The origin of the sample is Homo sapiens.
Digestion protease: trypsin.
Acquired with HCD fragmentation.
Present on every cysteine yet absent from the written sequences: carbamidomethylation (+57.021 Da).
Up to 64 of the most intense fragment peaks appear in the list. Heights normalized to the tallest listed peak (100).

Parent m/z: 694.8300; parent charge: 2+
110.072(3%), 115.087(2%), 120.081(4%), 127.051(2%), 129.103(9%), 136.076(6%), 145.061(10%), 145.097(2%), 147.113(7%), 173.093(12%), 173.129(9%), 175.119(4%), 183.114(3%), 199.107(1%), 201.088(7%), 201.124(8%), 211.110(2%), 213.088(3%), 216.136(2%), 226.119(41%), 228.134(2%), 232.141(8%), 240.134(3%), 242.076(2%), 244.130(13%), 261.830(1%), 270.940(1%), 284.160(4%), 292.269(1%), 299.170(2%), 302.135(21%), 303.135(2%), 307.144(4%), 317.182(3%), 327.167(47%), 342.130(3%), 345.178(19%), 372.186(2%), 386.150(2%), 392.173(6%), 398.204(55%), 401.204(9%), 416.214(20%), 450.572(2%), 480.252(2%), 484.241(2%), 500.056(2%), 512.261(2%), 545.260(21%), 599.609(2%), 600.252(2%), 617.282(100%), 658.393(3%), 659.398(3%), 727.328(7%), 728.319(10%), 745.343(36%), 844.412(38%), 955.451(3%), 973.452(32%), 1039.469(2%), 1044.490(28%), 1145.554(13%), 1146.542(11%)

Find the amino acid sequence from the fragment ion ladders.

Precursor (2+) at m/z 694.8300: neutral mass 1387.645 Da.

y ladder as read from the C-terminus, with water plus a proton (19.018) as the base:
y1 175.119: +156.101 = R
y2 232.141: +57.022 = G
y3 392.173: +160.032 = C(+57.02)
y5 617.282: +225.109 = a gap that fits P + Q (order open)
y6 745.343: +128.061 = Q
y7 844.412: +99.069 = V
y8 973.452: +129.040 = E
y9 1044.490: +71.038 = A
The last y ion falls 344.16 short of MH+, which corresponds to a stretch that the mass alone does not identify

We read the b series from the N-terminus, starting from a proton (1.007):
b? 145.061: +144.054 = a gap that fits G + S (order open)
b? 244.130: +99.069 = V
b? 345.178: +101.048 = T
b? 416.214: +71.036 = A
b? 545.260: +129.046 = E

So far the sequence reads [gap 144.054]VTAEVQ[gap 225.109]CGR, with masses in place of the unread parts.

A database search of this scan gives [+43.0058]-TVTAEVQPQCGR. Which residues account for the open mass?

[+43.0058]-T accounts for the 144.054 gap (calc. 144.053).
PQ accounts for the 225.109 gap (calc. 225.111).
The whole peptide comes to 1387.651 Da, against 1387.645 measured.

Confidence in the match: high, 90%
Peaks accounted for: y5 = 617.282, b4-H2O = 398.204, b3-H2O = 327.167, b2-H2O = 226.119, y7 = 844.412, y6 = 745.343, y8 = 973.452, y9 = 1044.490, internal-TAE = 302.135, b5 = 545.260, b4 = 416.214, b3 = 345.178, b2 = 244.130, internal-TA = 173.093, y6-NH3 = 728.319, b1 = 145.061, internal-VT-CO = 173.129, internal-VTAE = 401.204, y2 = 232.141, internal-VT = 201.124, internal-AE = 201.088, y3 = 392.173, y1 = 175.119, internal-VT-H2O = 183.114, y8-H2O = 955.451, a3 = 317.182, internal-TA-CO = 145.097, y5-NH3 = 600.252, internal-PQC = 386.150, internal-VQ = 228.134, a2 = 216.136